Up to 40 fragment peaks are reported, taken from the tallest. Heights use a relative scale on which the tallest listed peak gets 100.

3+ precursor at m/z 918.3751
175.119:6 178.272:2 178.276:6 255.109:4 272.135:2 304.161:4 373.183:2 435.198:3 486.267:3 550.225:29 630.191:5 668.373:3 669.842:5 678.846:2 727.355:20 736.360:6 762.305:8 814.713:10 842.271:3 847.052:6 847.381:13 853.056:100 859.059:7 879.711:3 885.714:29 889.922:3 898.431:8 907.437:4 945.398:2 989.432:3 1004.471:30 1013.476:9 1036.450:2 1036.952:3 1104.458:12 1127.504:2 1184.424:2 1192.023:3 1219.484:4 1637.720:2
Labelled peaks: {"175.12": "y(1)", "255.11": "b(2)-NH3", "272.14": "b(2)", "304.16": "y(2)", "373.18": "y(3)-H3PO4", "435.20": "b(3)", "486.27": "y(4)-H3PO4", "550.23": "b(4)", "762.31": "b(6)", "885.71": "parent-H3PO4³⁺", "945.40": "b(15)²⁺", "989.43": "b(8)", "1036.45": "b(17)-H3PO4²⁺", "1036.95": "b(17)-H3PO4²⁺ isotope", "1104.46": "b(9)", "1219.48": "b(10)"}
Putative peptide: DRYDPDQVDDREQQELS(ph)LS(ph)ER
Assignment confidence: fairly confident
Modified residues: phosphorylation on S17 and phosphorylation on S19 | Theoretical neutral mass: 2752.1015 Da | Error: +0.7 ppm | Intensity explained: 31% | Protein match: DNA replication licensing factor MCM2 (MCM2, P29469) | Location: 89-109 | Measured neutral mass: 2752.103 Da

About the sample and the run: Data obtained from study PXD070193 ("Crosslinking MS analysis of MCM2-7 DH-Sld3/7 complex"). Source organism: Saccharomyces cerevisiae. The sample: run type: fraction series; material: purified MCM2-7 double hexamer-Sld3/Sld7 protein complex; treatment: BS3 crosslinking; dose: 5 mM BS3; extract: tryptic peptides, size exclusion enriched crosslinked peptides; fraction: SEC fraction 10. Proteolytic enzyme: trypsin. The experiment used Orbitrap Fusion Lumos as its mass spectrometer.